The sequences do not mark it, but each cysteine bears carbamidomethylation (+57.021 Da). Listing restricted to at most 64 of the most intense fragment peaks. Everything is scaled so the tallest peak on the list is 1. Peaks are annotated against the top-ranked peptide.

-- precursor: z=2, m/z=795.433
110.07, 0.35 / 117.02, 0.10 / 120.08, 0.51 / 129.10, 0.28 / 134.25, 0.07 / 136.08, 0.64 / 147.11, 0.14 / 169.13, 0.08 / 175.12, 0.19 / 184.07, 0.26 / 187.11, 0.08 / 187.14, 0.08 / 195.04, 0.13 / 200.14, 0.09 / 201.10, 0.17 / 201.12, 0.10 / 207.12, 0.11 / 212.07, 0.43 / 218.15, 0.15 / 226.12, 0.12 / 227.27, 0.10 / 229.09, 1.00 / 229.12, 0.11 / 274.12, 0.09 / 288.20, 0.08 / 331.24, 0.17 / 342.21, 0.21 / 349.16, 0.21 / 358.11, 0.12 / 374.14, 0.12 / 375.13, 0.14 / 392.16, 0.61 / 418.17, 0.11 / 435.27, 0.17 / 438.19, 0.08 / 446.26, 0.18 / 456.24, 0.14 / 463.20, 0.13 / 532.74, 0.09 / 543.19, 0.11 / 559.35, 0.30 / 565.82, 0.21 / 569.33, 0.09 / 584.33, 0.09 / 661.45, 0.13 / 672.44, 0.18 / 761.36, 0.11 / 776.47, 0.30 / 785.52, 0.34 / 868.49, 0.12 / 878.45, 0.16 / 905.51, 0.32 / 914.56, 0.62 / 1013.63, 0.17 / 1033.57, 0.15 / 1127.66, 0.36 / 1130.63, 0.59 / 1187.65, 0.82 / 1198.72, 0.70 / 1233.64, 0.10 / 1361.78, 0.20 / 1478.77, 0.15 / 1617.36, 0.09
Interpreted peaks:
147.11 → y1 +K
218.15 → y2 +A
331.24 → y3 +I
446.26 → y4 +D
559.35 → y5 +L
672.44 → y6 +I
785.52 → y7 +L
914.56 → y8 +E
1013.63 → y9 +V
1127.66 → y10 +N
1198.72 → y11 +A
1361.78 → y12 +Y
229.09 → b2 +NN
392.16 → b3 +Y
129.10 → y1-H2O
200.14 → y2-H2O
201.12 → y2-NH3
212.07 → b2-NH3
374.14 → b3-H2O
375.13 → b3-NH3
201.10 → a2
229.12 → int(VE)
342.21 → int(VEL)
349.16 → int(NYA)
136.08 → immonium Y
Proposed peptides:
* NNYANVELILDIAK: 99%
Elemental formula: C71H116N18O23 | Cleavages seen: 12 of 13 | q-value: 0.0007 | Source protein: Acetyl-CoA carboxylase 1 (ACACA, Q13085) | Location: 185-198 | Measured neutral mass: 1588.851 Da | Termini: one end was not made by the enzyme

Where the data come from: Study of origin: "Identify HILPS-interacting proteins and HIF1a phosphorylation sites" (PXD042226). Material from Homo sapiens was analysed. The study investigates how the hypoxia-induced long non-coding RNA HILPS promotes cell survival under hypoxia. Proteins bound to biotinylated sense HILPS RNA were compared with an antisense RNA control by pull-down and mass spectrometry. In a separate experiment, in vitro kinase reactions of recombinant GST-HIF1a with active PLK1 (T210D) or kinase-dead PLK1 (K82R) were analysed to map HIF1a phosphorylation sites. Experimental condition: material: RNA pull-down eluate; treatment: bait: biotinylated sense HILPS RNA. Enzymatic digestion was performed using trypsin. Run on Q Exactive, fragmented with HCD.